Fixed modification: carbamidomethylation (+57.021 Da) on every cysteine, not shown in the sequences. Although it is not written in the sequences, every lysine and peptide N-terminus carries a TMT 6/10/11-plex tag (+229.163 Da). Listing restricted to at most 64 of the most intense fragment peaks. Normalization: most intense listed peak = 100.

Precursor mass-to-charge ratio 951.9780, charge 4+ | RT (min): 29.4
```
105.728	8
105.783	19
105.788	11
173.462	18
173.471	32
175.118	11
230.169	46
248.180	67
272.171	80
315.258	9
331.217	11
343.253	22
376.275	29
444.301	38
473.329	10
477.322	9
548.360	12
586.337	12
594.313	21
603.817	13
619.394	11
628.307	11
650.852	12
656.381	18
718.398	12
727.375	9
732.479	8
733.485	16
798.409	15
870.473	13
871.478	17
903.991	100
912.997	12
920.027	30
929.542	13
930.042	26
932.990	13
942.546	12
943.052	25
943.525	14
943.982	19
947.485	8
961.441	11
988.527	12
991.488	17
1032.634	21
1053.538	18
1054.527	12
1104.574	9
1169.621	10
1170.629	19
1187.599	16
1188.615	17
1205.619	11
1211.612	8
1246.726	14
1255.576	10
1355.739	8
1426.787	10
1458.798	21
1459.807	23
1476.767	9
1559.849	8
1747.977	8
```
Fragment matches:
y1 +R 175.118
y2 +P 272.171
y6 628.307
y7 +V 727.375
y8 +A 798.409
b4 718.398
b7 +GTD 991.488
b8 +L 1104.574
b9 +T 1205.619
b16++ 988.527
b9-H2O 1187.599
prec-NH3++++ 947.485
cleaved tag 230.169
Peptide: YPIDGTDLTIEVATTRPETM[+15.9949]LGDTGIAVSPGDPR at M+1
Confidence: 25%

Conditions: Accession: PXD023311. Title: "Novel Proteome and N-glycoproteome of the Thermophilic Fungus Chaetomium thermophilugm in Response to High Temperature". Sample from Thermochaetoides thermophila. Experimental condition: strain: CGMCC 3.17990; material: mycelium; medium: CCM medium; time: 3 days growth; temperature: 30, 50 and 55 °C mixed in one TMT set; fraction: 16. Cleaved with trypsin. Precursors were fragmented using HCD; instrument: Q Exactive Plus.